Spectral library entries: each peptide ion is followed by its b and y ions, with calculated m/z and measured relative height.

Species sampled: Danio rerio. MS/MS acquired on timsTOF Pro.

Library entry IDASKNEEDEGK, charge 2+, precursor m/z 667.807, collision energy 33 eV
204.134 [1.00] y2+
333.177 [0.59] y3+
577.246 [0.17] y5+
820.332 [0.53] y7+
948.427 [0.67] y8+
1035.459 [0.19] y9+
1106.496 [0.47] y10+

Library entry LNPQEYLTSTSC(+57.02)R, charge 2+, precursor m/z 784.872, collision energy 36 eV
325.187 [0.30] b3+
335.150 [0.28] y2+
453.246 [0.31] b4+
523.229 [0.22] y4+
582.288 [0.60] b5+
610.261 [0.63] y5+
711.309 [1.00] y6+
745.352 [0.21] b6+
824.393 [0.20] y7+
987.456 [0.09] y8+
1116.499 [0.17] y9+
1341.610 [0.08] y11+

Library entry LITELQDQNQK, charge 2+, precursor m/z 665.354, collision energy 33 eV
227.175 [0.34] b2+
275.171 [0.40] y2+
328.223 [0.12] b3+
389.214 [1.00] y3+
457.266 [0.93] b4+
517.273 [0.41] y4+
570.350 [0.37] b5+
632.300 [0.64] y5+
698.408 [0.09] b6+
760.358 [0.99] y6+
813.435 [0.35] b7+
873.442 [0.19] y7+
1002.485 [0.34] y8+
1055.537 [0.09] b9+
1103.533 [0.68] y9+

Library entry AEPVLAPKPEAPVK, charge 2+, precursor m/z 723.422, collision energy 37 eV
246.181 [0.72] y2+
298.140 [1.00] b3+
343.234 [0.78] y3+
397.208 [0.83] b4+
414.271 [0.62] y4+
510.292 [0.50] b5+
581.329 [0.33] b6+
640.366 [0.82] y6+
678.382 [0.58] b7+
768.461 [0.40] y7+
806.477 [0.12] b8+
865.514 [0.24] y8+
903.530 [0.64] b9+
936.551 [0.24] y9+
1032.572 [0.34] b10+
1049.635 [0.12] y10+
1103.609 [0.51] b11+
1245.757 [0.23] y12+

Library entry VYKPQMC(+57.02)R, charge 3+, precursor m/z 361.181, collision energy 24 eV
335.150 [0.46] y2+
346.154 [0.37] y5++
374.197 [0.33] b6++
410.202 [0.41] y6++
466.190 [0.43] y3+
594.249 [0.58] y4+
616.345 [0.14] b5+
691.301 [1.00] y5+
819.396 [0.20] y6+

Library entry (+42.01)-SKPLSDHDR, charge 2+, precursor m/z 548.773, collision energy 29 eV
258.145 [0.20] b2+
355.198 [0.28] b3+
427.205 [0.35] y3+
468.282 [0.17] b4+
542.232 [0.13] y4+
555.314 [0.14] b5+
629.264 [0.79] y5+
670.341 [0.18] b6+
742.348 [0.35] y6+
839.401 [1.00] y7+
922.427 [0.17] b8+